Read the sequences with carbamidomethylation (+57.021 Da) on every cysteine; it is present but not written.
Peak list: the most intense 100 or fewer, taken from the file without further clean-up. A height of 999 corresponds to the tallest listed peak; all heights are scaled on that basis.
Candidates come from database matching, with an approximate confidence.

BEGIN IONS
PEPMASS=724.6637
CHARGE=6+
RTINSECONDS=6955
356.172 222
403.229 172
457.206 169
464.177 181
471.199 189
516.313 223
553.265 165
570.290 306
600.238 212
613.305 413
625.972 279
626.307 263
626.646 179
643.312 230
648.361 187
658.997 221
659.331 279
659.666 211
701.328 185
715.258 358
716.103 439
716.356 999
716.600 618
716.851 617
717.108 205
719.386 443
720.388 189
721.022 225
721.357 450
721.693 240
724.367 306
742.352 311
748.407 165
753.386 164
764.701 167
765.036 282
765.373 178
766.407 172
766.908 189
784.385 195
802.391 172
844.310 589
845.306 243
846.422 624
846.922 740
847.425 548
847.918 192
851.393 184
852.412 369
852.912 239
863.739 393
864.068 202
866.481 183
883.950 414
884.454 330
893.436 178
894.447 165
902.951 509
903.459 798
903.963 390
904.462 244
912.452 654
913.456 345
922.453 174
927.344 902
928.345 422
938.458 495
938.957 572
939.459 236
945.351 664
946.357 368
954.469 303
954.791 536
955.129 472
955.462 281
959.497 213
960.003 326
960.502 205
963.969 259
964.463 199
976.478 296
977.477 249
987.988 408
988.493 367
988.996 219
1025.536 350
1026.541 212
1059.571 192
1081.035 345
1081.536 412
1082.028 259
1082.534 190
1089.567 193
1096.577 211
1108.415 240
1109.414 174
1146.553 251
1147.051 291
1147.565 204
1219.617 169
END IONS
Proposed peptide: AHFDEDETYTDGTPSGTNLMWVATHEFGHALGLEHSDVR, 99%
Modified residues: none
Formula: C189H272N52O65S
Monoisotopic mass: 4341.9298 Da
Error: +2.0 ppm
Bond coverage: 20 of 38
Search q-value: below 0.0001
From protein: Peptidase metallopeptidase domain-containing protein (NEMVEDRAFT_v1g82725, A7RIQ1)
Measured neutral mass: 4341.939 Da
Residues the ladder does not order: A1-F3, T10-T13, P14-N18, H25-H29, G32-L33, H35-R39
Marked peaks: 613.305 y5+, 742.352 y6+, 912.452 y8+, 1025.536 y9+, 1096.577 y10+, 852.412 y15++, 902.951 y16++, 938.458 y17++, 625.972 y17+++, 987.988 y18++, 658.997 y18+++, 1081.035 y19++, 721.022 y19+++, 1146.553 y20++, 764.701 y20+++, 802.391 y21+++, 954.469 y26+++, 356.172 b3+, 471.199 b4+, 600.238 b5+, 715.258 b6+, 844.310 b7+, 945.351 b8+, 1108.415 b9+, 927.344 b8-H2O+, 464.177 b8-H2O++, 457.206 int PSGTN, 570.290 int PSGTNL, 626.307 y17+++ isotope, 626.646 y17+++ 2nd isotope, 659.331 y18+++ isotope, 659.666 y18+++ 2nd isotope, 721.357 y19+++ isotope, 721.693 y19+++ 2nd isotope, 765.036 y20+++ isotope, 765.373 y20+++ 2nd isotope, 845.306 b7+ isotope, 852.912 y15++ isotope, 903.459 y16++ isotope, 903.963 y16++ 2nd isotope, 904.462 y16++ 3rd isotope, 913.456 y8+ isotope, 928.345 b8-H2O+ isotope, 938.957 y17++ isotope, 939.459 y17++ 2nd isotope, 946.357 b8+ isotope, 988.493 y18++ isotope, 988.996 y18++ 2nd isotope, 1026.541 y9+ isotope, 1081.536 y19++ isotope, 1109.414 b9+ isotope, 1147.051 y20++ isotope

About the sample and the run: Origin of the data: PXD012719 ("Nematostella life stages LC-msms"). Source organism: Nematostella vectensis. The protein sample was treated with trypsin for digestion. Acquired on Q Exactive with HCD.